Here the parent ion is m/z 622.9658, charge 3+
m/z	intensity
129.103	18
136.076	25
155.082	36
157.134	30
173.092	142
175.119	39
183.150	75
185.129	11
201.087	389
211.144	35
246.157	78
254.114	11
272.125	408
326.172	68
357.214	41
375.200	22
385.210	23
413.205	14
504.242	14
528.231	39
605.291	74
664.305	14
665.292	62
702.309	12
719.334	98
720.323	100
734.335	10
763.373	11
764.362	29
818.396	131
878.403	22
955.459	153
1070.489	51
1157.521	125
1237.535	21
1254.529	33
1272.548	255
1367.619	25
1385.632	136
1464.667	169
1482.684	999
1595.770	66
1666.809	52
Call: AEALPLDSN[+0.9840]HVNTEEAR [98%]
PTMs: deamidation on N9; Formula: C77H123N23O31; Mass error: +0.0 ppm; Explained intensity: 93%; Bonds covered: 15 of 16
Fragment matches: y13 (1482.684); b3 (272.125); b2 (201.087); y11 (1272.548); y13-H2O (1464.667); y8 (955.459); a2 (173.092); y12 (1385.632); y7 (818.396); y10 (1157.521); y6 (719.334); y2 (246.157); internal LP-CO (183.150); y5 (605.291); internal PLD (326.172); y14 (1595.770); internal PLDSN[+0.9840]H (665.292); y15 (1666.809); y9 (1070.489); a4 (357.214); internal PLDSN[+0.9840] (528.231); y1 (175.119); internal LP (211.144); y11-H2O (1254.529); internal AL-CO (157.134); y12-H2O (1367.619); b4 (385.210); y3 (375.200); y4 (504.242); internal PLDS (413.205); y6-NH3 (702.309); internal AL (185.129); b3-H2O (254.114)

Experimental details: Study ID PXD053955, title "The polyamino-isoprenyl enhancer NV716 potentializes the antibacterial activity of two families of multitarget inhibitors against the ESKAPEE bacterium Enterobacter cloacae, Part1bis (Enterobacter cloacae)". Biological source: Enterobacter cloacae. Recorded for this sample: strain: ATCC 23355; material: cell lysate; extract: streptavidin enrichment of click-labelled proteins. Protein digestion was performed with trypsin. MS used: Q Exactive Plus. Note that fragments of known charge are reported as if singly charged.